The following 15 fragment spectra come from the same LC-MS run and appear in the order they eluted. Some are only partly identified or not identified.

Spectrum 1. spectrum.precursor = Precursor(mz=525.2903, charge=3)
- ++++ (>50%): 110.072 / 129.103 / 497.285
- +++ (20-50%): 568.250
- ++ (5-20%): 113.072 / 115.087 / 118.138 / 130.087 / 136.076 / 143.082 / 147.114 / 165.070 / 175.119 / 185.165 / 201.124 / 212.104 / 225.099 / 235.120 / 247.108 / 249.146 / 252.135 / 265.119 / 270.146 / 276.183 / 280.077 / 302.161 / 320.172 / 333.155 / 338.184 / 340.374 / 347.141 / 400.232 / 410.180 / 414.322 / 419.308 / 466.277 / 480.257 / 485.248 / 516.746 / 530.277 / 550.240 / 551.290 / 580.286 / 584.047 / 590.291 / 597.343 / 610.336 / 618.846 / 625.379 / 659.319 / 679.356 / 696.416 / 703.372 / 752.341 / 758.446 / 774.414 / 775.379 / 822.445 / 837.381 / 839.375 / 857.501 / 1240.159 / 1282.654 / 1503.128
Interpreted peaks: 175.119 (y1) | 400.232 (y3) | 497.285 (y4) | 249.146 (y4(2+)) | 625.379 (y5) | 696.416 (y6) | 618.846 (y11(2+)) | 201.124 (b2) | 338.184 (b3) | 480.257 (y4-NH3) | 610.336 (y11-NH3(2+)) | 320.172 (b3-H2O) | 252.135 (int PTA-H2O) | 270.146 (int PTA) | 110.072 (H immonium)
Putative peptide: LSHPTAN[Deamidated]RAKPPQR (strong)
Chemical formula: C67H112N24O20 | Theoretical neutral mass: 1572.8485 Da | Intensity explained: 39% | Bond coverage: 7 of 13 | Source protein: SH3 domain containing 21 (sh3d21, A0A671XES5)

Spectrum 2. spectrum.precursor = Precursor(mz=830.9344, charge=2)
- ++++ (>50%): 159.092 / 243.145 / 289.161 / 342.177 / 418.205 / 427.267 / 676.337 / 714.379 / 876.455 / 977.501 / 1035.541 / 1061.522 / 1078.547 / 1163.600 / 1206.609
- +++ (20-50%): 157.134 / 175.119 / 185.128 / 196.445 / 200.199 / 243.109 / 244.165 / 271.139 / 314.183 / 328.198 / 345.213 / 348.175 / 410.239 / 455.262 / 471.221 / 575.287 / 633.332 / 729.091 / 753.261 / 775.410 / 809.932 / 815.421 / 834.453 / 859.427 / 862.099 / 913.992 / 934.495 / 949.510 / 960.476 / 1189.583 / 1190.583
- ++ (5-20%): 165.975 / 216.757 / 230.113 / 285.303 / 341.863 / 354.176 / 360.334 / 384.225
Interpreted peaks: 175.119 (y1) | 289.161 (y3) | 418.205 (y4) | 575.287 (y5) | 676.337 (y6) | 775.410 (y7) | 876.455 (y8) | 977.501 (y9) | 1078.547 (y10) | 1206.609 (y11) | 185.128 (b2) | 455.262 (b6) | 859.427 (y8-NH3) | 960.476 (y9-NH3) | 1061.522 (y10-NH3) | 1189.583 (y11-NH3) | 157.134 (a2) | 427.267 (a6) | 230.113 (int QT) | 243.109 (int AGGG) | 271.139 (int GGGV) | 342.177 (int GGVQ) | 1190.583 (y11-NH3 isotope)
Putative peptide: LAGGGVQTTTVTR[Deamidated]EGGR (strong)
Chemical formula: C67H117N23O26 | Theoretical neutral mass: 1659.8540 Da | Intensity explained: 54% | Bond coverage: 11 of 16 | Source protein: AHNAK nucleoprotein (AHNAK, A0A671VWS5)

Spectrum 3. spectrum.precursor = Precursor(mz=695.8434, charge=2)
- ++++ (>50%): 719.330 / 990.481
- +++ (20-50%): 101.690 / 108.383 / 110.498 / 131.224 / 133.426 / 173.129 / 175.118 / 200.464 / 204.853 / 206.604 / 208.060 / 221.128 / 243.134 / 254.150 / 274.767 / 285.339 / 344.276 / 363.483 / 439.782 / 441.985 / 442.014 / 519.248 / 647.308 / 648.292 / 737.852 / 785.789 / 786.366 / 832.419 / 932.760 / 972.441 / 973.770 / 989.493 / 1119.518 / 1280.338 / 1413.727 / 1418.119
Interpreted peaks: 175.118 (y1) | 519.248 (y4) | 648.292 (y5) | 719.330 (y6) | 832.419 (y7) | 990.481 (y9) | 1119.518 (y10) | 254.150 (b3-H2O)
Putative peptide: ASLEGTLAETQN[Deamidated]R (strong) / ASLEGTLAETQ[Deamidated]NR (very weak)
Chemical formula: C56H95N17O24 | Theoretical neutral mass: 1389.6736 Da | Intensity explained: 32% | Bond coverage: 7 of 12 | Source protein: Keratin, type I cytoskeletal 13-like (LOC115575999, A0A671WEC4)

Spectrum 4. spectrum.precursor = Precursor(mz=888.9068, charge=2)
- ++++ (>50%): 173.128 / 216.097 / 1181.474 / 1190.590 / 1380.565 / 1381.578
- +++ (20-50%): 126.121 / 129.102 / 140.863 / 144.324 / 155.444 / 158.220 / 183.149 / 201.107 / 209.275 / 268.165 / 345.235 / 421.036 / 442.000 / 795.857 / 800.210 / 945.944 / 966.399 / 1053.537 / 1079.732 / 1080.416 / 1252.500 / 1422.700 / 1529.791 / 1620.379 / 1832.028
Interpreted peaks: 1080.416 (y9) | 1181.474 (y10) | 1252.500 (y11) | 1380.565 (y13) | 795.857 (y15(2+)) | 1381.578 (y13 isotope)
Putative peptide: VSPLGAATN[Deamidated]ASEDQMER (moderate) / VSPLGAATNASEDQ[Deamidated]MER (very weak)
Source protein: Aminopeptidase like 1 (NPEPL1, A0A671YI76)

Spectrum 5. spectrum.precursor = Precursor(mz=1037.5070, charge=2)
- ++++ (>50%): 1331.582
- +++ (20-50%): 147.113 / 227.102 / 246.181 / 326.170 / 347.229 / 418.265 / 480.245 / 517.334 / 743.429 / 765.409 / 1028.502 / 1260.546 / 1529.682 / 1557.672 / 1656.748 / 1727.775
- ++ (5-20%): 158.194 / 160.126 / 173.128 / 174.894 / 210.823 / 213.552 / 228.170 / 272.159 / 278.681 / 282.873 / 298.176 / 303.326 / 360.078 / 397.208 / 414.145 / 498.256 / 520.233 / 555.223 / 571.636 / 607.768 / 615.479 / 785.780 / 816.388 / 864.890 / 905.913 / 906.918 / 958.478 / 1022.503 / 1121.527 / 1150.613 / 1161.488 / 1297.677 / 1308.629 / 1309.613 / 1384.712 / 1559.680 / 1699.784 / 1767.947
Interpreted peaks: 147.113 (y1) | 246.181 (y2) | 347.229 (y3) | 418.265 (y4) | 517.334 (y5) | 765.409 (y7) | 1150.613 (y12) | 1297.677 (y13) | 1384.712 (y14) | 958.478 (y21(2+)) | 1309.613 (b16) | 1557.672 (b18) | 1656.748 (b19) | 1727.775 (b20) | 228.170 (y2-H2O) | 1529.682 (a18) | 1699.784 (a20) | 1028.502 (precursor-H2O(2+)) | 272.159 (int VAT)
Putative peptide: ASSSSGGGVSFGSVAAPEVATVK, carrying a sodium ion in place of a proton (+21.982 Da) at an undetermined site (weak)

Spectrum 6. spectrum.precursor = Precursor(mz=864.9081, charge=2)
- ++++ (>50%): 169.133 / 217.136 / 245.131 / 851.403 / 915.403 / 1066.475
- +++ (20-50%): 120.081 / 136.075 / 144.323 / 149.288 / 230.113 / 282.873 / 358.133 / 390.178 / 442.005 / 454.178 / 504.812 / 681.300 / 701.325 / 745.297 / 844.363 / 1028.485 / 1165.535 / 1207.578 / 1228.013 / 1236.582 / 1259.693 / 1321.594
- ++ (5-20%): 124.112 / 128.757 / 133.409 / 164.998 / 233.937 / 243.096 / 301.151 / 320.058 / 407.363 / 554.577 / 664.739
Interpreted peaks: 454.178 (y3) | 745.297 (y5) | 844.363 (y6) | 915.403 (y7) | 1028.485 (y8) | 245.131 (b2) | 701.325 (b7) | 390.178 (y3-CH4SO) | 681.300 (y5-CH4SO) | 851.403 (y7-CH4SO) | 217.136 (a2) | 358.133 (int DGNA) | 136.075 (Y immonium)
Putative peptide: LMVDGNAIAVYQC[Carbamidomethyl]M[Oxidation]K (strong)
Chemical formula: C73H121N19O23S3 | Theoretical neutral mass: 1727.8045 Da | Intensity explained: 45% | Bond coverage: 6 of 14 | Source protein: Glyceraldehyde-3-phosphate dehydrogenase (GAPDHS, A0A671WFH9)

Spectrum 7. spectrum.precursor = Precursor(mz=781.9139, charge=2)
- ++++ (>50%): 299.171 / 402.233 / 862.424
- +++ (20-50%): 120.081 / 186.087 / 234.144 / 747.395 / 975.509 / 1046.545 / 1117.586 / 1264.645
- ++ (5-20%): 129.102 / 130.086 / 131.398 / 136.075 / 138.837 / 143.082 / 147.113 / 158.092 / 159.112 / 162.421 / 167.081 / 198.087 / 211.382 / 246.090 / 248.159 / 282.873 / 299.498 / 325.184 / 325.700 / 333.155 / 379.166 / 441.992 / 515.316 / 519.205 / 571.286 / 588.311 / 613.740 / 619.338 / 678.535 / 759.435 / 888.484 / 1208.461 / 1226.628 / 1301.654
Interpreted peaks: 147.113 (y1) | 248.159 (y2) | 619.338 (y6) | 747.395 (y7) | 862.424 (y8) | 975.509 (y9) | 1046.545 (y10) | 1117.586 (y11) | 1264.645 (y12) | 186.087 (b2) | 299.171 (b3) | 588.311 (b6) | 129.102 (y1-H2O) | 130.086 (y1-NH3) | 571.286 (b6-NH3) | 158.092 (a2) | 143.082 (int AA) | 120.081 (F immonium)
Putative peptide: NALFAAIN[Deamidated]QGSNITK (very strong)
Chemical formula: C68H111N19O23 | Theoretical neutral mass: 1561.8100 Da | Intensity explained: 54% | Bond coverage: 10 of 14 | Source protein: Adenylyl cyclase-associated protein (CAP1, A0A671U7N5)

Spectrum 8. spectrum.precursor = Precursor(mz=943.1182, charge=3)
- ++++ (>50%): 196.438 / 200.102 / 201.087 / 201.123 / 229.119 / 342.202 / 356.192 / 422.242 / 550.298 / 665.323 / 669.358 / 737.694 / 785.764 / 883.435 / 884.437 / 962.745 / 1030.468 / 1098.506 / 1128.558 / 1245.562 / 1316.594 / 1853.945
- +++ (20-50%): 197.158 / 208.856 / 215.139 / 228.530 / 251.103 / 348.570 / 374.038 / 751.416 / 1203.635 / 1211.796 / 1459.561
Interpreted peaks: 422.242 (y3) | 550.298 (y4) | 665.323 (y5) | 883.435 (y7) | 1030.468 (y8) | 1245.562 (y10) | 1316.594 (y11) | 201.087 (b2) | 669.358 (b6) | 356.192 (int IQN) | 884.437 (y7 isotope)
Putative peptide: AEIQNLQAQISDQAASQM[Oxidation]AFDQFQK isolated at M+1 (strong)
Chemical formula: C120H188N34O43S | Theoretical neutral mass: 2825.3290 Da | Intensity explained: 39% | Bond coverage: 9 of 24 | Source protein: Kinectin 1 (KTN1, A0A671USX8)

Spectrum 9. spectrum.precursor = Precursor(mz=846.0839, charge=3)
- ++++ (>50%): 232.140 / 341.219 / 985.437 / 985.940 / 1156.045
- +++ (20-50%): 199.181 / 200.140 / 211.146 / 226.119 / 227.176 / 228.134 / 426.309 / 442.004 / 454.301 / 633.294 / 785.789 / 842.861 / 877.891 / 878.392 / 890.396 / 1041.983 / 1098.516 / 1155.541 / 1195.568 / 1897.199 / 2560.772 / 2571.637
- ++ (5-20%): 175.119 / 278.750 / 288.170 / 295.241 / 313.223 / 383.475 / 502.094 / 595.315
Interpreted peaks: 175.119 (y1) | 232.140 (y2) | 633.294 (y6) | 877.891 (y17(2+)) | 985.437 (y19(2+)) | 1041.983 (y20(2+)) | 1098.516 (y21(2+)) | 1155.541 (y22(2+)) | 227.176 (b2) | 341.219 (b3) | 454.301 (b4) | 199.181 (a2) | 313.223 (a3) | 426.309 (a4) | 200.140 (int LN-CO) | 228.134 (int LN) | 878.392 (y17(2+) isotope) | 985.940 (y19(2+) isotope)
Putative peptide: LLNLLSQAQTASGPMVEQASQDGR with a sodium ion in place of a proton (+21.982 Da) (unlocalised) (weak)

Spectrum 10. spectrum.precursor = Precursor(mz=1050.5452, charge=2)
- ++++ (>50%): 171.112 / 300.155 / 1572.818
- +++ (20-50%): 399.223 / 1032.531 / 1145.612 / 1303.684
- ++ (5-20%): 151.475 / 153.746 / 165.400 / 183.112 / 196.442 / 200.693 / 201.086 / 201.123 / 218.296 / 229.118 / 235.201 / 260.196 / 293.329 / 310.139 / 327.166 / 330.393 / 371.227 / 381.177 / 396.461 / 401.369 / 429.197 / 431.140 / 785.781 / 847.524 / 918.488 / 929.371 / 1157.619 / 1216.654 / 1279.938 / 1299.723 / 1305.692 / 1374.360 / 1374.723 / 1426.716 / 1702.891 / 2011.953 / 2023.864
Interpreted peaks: 260.196 (y2) | 918.488 (y8) | 1032.531 (y9) | 1145.612 (y10) | 1216.654 (y11) | 1303.684 (y12) | 1374.723 (y13) | 1572.818 (y15) | 171.112 (b2) | 300.155 (b3) | 399.223 (b4) | 371.227 (a4) | 201.123 (int VE-CO) | 229.118 (int VE)
Putative peptide: AVEVEPTASALNTN[Ammonia-loss]DVFVLK (weak) / AVEVEPTASALN[Ammonia-loss]TNDVFVLK (very weak)

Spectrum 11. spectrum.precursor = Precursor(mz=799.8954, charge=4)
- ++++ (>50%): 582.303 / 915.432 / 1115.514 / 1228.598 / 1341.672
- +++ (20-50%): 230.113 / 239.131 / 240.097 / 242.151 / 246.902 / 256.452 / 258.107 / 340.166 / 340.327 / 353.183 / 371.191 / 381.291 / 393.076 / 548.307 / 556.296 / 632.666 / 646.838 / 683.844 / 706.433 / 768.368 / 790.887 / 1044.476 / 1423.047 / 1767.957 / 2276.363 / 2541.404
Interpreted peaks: 582.303 (y4) | 768.368 (y6) | 915.432 (y7) | 1044.476 (y8) | 1115.514 (y9) | 1228.598 (y10) | 1341.672 (y11) | 230.113 (int QE-CO) | 240.097 (int QE-H2O) | 258.107 (int QE) | 353.183 (int QEL-H2O) | 371.191 (int QEL)
Putative peptide: LAAAQEPPGFGESWRQELLAEFGEPYFR isolated at M+1 (strong)
Chemical formula: C148H211N37O43 | Theoretical neutral mass: 3194.5461 Da | Intensity explained: 54% | Bond coverage: 7 of 27 | Source protein: Uracil-DNA glycosylase (UNG, A0A671XGT1)

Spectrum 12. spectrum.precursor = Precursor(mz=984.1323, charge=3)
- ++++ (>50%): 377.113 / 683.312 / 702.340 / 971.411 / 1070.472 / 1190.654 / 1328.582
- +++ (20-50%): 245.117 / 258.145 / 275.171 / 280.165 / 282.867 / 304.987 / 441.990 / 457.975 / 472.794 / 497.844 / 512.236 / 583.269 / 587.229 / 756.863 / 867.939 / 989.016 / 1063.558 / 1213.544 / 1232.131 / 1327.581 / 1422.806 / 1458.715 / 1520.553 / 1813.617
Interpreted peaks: 512.236 (y4) | 583.269 (y5) | 971.411 (y8) | 1070.472 (y9) | 1327.581 (y12) | 1213.544 (b12) | 258.145 (int SLG) | 683.312 (int PYHGEV) | 1328.582 (y12 isotope)
Putative peptide: SASN[Deamidated]GIPYHGEVPISLGEAVC[Carbamidomethyl]EVASDYK (weak)

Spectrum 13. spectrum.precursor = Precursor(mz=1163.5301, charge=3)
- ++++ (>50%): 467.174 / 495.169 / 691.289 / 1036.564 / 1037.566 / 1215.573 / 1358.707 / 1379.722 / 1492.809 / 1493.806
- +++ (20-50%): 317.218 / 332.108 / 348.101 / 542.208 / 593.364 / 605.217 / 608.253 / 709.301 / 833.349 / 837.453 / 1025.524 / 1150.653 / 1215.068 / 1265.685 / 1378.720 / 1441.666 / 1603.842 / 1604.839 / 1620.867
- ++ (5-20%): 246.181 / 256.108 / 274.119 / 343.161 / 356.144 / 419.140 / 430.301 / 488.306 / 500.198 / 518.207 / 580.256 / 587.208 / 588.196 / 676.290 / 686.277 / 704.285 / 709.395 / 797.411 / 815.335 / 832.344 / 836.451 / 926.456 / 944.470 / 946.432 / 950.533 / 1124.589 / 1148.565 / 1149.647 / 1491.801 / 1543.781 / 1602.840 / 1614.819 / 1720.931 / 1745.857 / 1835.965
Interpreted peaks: 488.306 (y4) | 797.411 (y7) | 926.456 (y8) | 1025.524 (y9) | 1124.589 (y10) | 1358.707 (y12) | 1543.781 (y14) | 1614.819 (y15) | 1745.857 (y16) | 944.470 (y18(2+)) | 1215.068 (y23(2+)) | 348.101 (b3) | 495.169 (b4) | 608.253 (b5) | 709.301 (b6) | 691.289 (b6-H2O) | 467.174 (a4) | 580.256 (a5) | 274.119 (int AAM) | 356.144 (int PEE) | 542.208 (int PEEAD) | 1215.573 (y23(2+) isotope)
Putative peptide: C[Pyro-carbamidomethyl]FGFITYSTPEEADAAMAANPHVVEGHDVELK (weak)

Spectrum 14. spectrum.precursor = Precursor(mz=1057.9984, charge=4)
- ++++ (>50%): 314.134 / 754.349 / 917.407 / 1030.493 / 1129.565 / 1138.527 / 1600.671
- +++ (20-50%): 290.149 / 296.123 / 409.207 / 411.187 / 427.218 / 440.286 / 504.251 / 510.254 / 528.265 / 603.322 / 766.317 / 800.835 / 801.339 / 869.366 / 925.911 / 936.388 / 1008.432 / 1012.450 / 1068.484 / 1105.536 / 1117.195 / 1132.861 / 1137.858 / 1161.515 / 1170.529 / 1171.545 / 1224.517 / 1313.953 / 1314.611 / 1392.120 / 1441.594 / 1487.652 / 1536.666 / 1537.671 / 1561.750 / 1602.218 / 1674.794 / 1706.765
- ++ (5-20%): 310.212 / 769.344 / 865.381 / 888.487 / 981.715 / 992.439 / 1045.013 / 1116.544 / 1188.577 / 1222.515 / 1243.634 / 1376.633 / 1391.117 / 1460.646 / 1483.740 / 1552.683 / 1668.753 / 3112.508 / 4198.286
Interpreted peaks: 766.317 (y6) | 865.381 (y7) | 1012.450 (y8) | 1600.671 (y13) | 800.835 (y13(2+)) | 869.366 (y14(2+)) | 925.911 (y15(2+)) | 1068.484 (y18(2+)) | 1161.515 (y19(2+)) | 1487.652 (y25(2+)) | 1137.858 (y29(3+)) | 1171.545 (y30(3+)) | 290.149 (b3) | 1188.577 (b32(3+)) | 1536.666 (y13-CH4SO) | 917.407 (y15-NH3(2+)) | 296.123 (int PDT-H2O) | 310.212 (int PIV) | 314.134 (int PDT) | 427.218 (int PDTL) | 528.265 (int PDTLT) | 801.339 (y13(2+) isotope) | 1537.671 (y13-CH4SO isotope)
Putative peptide: AAFPDTLTPIVQGHTDELWGLDIHPSM[Oxidation]EQFVTC[Carbamidomethyl]SQDR isolated at M+1 (moderate) / AAFPDTLTPIVQ[Deamidated]GHTDELWGLDIHPSM[Oxidation]EQFVTC[Carbamidomethyl]SQDR (very weak)
Source protein: EMAP like 2 (EML2, A0A671WED7)

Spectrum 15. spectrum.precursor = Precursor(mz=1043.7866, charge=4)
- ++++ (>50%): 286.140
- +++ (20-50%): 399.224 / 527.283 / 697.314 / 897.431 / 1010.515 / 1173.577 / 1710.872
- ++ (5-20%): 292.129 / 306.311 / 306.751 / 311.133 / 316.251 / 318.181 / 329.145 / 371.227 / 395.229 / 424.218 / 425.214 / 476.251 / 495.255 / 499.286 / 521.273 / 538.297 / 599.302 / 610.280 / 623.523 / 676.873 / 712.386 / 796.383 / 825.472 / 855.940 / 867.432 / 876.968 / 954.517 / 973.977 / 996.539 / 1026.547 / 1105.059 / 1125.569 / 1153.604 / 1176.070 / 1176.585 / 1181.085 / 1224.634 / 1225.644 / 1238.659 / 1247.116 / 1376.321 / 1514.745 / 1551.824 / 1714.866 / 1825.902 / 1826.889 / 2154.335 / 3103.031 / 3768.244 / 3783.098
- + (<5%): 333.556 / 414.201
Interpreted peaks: 424.218 (y3) | 495.255 (y4) | 610.280 (y5) | 697.314 (y6) | 796.383 (y7) | 897.431 (y8) | 1010.515 (y9) | 1173.577 (y10) | 1514.745 (y13) | 1710.872 (y15) | 855.940 (y15(2+)) | 973.977 (y17(2+)) | 1176.070 (y21(2+)) | 1247.116 (y23(2+)) | 286.140 (b3) | 399.224 (b4) | 527.283 (b5) | 996.539 (b10) | 1125.569 (b11) | 1238.659 (b12) | 1551.824 (b15) | 371.227 (a4) | 499.286 (a5) | 292.129 (int SGF) | 311.133 (int EAQ-H2O) | 318.181 (int GFI) | 329.145 (int EAQ) | 425.214 (int PVNN) | 538.297 (int PVNNL) | 599.302 (int PGTTLE)
Putative peptide: DGLLQPGTTLELLEAQAASGFIVDPVNNLYLTVSDAYNK plus a sodium ion in place of a proton (+21.982 Da), site not determined (strong)
Source protein: Desmoplakin b (LOC115591463, A0A671W225)

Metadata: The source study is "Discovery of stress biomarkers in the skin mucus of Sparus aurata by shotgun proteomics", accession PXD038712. Sample species: Sparus aurata. The digestion used trypsin. Instrument used: Q Exactive.